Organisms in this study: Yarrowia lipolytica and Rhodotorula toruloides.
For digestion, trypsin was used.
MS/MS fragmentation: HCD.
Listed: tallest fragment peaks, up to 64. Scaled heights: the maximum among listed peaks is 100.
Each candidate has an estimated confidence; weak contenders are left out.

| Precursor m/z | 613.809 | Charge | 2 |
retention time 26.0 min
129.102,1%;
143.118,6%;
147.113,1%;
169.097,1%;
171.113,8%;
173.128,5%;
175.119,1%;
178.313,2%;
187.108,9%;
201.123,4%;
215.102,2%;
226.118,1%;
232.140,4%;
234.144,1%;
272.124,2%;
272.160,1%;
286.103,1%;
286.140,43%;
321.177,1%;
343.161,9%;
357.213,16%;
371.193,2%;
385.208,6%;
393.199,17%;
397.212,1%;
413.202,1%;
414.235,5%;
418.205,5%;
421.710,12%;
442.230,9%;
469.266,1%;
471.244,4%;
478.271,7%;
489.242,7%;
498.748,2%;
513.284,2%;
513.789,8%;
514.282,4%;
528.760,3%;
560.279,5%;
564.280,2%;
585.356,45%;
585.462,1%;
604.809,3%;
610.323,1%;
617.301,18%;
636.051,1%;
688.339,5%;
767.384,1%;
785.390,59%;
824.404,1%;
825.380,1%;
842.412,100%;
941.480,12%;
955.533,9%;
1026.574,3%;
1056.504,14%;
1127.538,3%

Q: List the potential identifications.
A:
1. VADVGPAGAAGEGR (prob. 99%)

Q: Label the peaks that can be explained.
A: a2 143.118, internal PA 169.097, b2 171.113, y1 175.119, internal DV-CO 187.108, internal DV 215.102, internal GPA 226.118, y2 232.140, internal DVG 272.124, b3 286.140, internal ADVG 343.161, a4 357.213, b4 385.208, y9++ 393.199, a5 414.235, y4 418.205, y10++ 421.710, b5 442.230, y11++ 471.244, y5 489.242, y12++ 528.760, y6 560.279, y13++ 564.280, prec-H2O++ 604.809, b7 610.323, y7 617.301, y8 688.339, y9-H2O 767.384, y9 785.390, y10-H2O 824.404, y10-NH3 825.380, y10 842.412, y11 941.480, y12 1056.504, y13 1127.538
Likely interfering peptide: SLAPNRPGLSSK/2 at m/z 613.85, with y1 147.113, b2 201.123, y2 234.144, b3 272.160, y3 321.177, y9 955.533, y10 1026.574